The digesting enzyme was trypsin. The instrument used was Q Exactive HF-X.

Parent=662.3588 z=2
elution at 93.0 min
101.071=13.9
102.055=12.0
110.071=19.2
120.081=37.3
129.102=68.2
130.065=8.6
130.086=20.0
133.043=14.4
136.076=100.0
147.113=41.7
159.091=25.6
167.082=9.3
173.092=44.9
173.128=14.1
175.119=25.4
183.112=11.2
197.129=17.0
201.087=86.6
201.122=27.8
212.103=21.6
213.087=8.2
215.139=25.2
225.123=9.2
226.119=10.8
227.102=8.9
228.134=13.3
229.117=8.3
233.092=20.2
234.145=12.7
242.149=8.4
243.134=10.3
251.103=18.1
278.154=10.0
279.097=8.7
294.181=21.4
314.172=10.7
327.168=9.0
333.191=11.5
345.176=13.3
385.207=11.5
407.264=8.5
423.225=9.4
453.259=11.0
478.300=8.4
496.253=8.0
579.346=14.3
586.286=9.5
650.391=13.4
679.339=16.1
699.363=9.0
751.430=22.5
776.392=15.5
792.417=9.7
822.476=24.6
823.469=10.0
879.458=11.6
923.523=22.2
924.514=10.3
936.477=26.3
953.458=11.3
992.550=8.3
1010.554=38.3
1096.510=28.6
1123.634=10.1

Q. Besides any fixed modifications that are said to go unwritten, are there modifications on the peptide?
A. None.

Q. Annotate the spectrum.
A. 147.113 y(1) +K | 294.181 y(2) +F | 407.264 y(3) +I | 478.300 y(4) +A | 579.346 y(5) +T | 650.391 y(6) +A | 751.430 y(7) +T | 822.476 y(8) +A | 923.523 y(9) +T | 1010.554 y(10) +S | 1123.634 y(11) +I | 201.087 b(2) +AE | 314.172 b(3) +I | 129.102 y(1)-H2O | 130.086 y(1)-NH3 | 453.259 y(9)-H2O²⁺ | 992.550 y(10)-H2O | 173.092 a(2) | 345.176 internal-TATA | 102.055 imm E | 120.081 imm F

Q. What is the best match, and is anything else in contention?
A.
1. AEISTATATAIFK, probability 99%

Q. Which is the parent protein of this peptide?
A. PurE domain-containing protein (DPMN_107714, A0A9D4QK77, Dreissena polymorpha), residues 53 to 65.

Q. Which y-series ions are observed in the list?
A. y1, y2, y3, y4, y5, y6, y7, y8, y9, y10 and y11.

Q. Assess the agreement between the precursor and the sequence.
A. Error -3.9 ppm vs. calculated m/z 662.3614.

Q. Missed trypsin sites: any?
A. None were missed.